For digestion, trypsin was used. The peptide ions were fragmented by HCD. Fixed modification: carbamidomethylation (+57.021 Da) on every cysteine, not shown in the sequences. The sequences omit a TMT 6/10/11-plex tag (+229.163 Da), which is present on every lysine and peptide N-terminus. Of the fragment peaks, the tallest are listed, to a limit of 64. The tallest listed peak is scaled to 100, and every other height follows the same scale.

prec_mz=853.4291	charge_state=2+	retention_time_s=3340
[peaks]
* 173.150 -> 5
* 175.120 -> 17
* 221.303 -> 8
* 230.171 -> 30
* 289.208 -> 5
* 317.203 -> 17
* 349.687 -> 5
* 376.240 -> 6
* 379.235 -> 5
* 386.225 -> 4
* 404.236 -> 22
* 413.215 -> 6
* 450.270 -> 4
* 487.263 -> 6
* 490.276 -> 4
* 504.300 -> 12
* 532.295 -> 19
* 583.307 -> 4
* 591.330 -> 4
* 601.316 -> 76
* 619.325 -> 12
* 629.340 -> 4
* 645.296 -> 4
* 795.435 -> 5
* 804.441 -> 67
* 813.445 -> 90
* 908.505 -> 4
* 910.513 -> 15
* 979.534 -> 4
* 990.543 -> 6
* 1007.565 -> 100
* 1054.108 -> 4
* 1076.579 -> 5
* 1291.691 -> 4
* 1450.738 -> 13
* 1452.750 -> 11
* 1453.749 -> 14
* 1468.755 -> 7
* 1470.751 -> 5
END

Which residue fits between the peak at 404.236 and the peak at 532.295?
Taking the difference yields 128.059, in agreement with glutamine (Q), residue mass 128.059.

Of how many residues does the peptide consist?
15 residues in total.

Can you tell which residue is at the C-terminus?
Arginine, R.

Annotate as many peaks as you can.
y1+ +R 175.120, y5+ 487.263, y7+ +AA 629.340, y10+ +PLA 910.513, y11+ +P 1007.565, b1+ +S 317.203, b2+ +S 404.236, b3+ +Q 532.295, y4-NH3+ 413.215, y11-NH3+ 990.543, y12-H3PO4+ 1076.579, b2-H2O+ 386.225, b4-H3PO4+ 601.316, b7-H3PO4+ 908.505, a1+ 289.208, a2+ 376.240, a3+ 504.300, prec-H3PO4++ 804.441, int. PPLA 379.235, int. PPLAA 450.270, intact tag 230.171

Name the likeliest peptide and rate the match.
SSQS(+79.97)PPLAAAGPSAR (0.99)

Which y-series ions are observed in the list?
y1, y5, y7, y10 and y11.

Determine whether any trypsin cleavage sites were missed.
No missed cleavages.